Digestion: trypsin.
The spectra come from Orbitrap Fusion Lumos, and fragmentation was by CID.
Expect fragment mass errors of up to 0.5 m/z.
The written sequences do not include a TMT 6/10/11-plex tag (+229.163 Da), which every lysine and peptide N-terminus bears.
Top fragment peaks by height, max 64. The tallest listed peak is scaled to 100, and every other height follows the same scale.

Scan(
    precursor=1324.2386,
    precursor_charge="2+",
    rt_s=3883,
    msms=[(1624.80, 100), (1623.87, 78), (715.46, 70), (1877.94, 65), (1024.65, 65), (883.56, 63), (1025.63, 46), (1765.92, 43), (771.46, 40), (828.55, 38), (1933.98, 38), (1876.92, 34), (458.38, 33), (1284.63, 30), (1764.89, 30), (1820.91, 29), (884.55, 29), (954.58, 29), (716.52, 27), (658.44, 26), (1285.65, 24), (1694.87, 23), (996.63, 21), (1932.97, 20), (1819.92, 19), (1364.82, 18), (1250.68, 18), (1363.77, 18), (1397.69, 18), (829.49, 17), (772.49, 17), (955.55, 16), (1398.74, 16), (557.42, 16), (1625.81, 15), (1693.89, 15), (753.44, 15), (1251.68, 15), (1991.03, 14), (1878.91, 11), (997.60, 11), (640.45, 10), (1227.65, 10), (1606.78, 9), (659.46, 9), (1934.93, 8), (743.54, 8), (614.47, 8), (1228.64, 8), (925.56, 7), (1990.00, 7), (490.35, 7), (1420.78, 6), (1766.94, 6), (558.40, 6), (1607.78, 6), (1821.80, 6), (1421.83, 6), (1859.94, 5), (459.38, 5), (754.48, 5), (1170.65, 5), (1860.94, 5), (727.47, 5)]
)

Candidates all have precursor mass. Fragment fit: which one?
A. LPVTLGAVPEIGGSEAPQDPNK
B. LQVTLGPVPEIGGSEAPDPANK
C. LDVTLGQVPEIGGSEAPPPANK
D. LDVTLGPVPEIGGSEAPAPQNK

D, i.e. LDVTLGPVPEIGGSEAPAPQNK. Ion matches (b and y): 5 for A, 3 for B, 9 for C and 25 for D.

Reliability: 0.99
Marked peaks: 458.38 is b2 | 459.38 is b2 iso1 | 490.35 is y2 | 557.42 is b3 | 558.40 is b3 iso1 | 640.45 is b4-18 | 658.44 is b4 | 659.46 is b4 iso1 | 715.46 is y4 | 716.52 is y4 iso1 | 743.54 is a5 | 753.44 is b5-18 | 771.46 is b5 | 772.49 is b5 iso1 | 828.55 is b6 | 829.49 is b6 iso1 | 883.56 is y6 | 884.55 is y6 iso1 | 925.56 is b7 | 954.58 is y7 | 955.55 is y7 iso1 | 996.63 is a8 | 1024.65 is b8 | 1025.63 is b8 iso1 | 1170.65 is y9 | 1227.65 is y10 | 1228.64 is y10 iso1 | 1250.68 is b10 | 1251.68 is b10 iso1 | 1284.63 is y11 | 1285.65 is y11 iso1 | 1363.77 is b11 | 1364.82 is b11 iso1 | 1397.69 is y12 | 1398.74 is y12 iso1 | 1420.78 is b12 | 1421.83 is b12 iso1 | 1606.78 is y14-17 | 1607.78 is y14-17 iso1 | 1623.87 is y14 | 1693.89 is b15 | 1764.89 is b16 | 1819.92 is y16 | 1859.94 is y17-17 | 1860.94 is y17-17 iso1 | 1876.92 is y17 | 1932.97 is b18 | 1990.00 is y18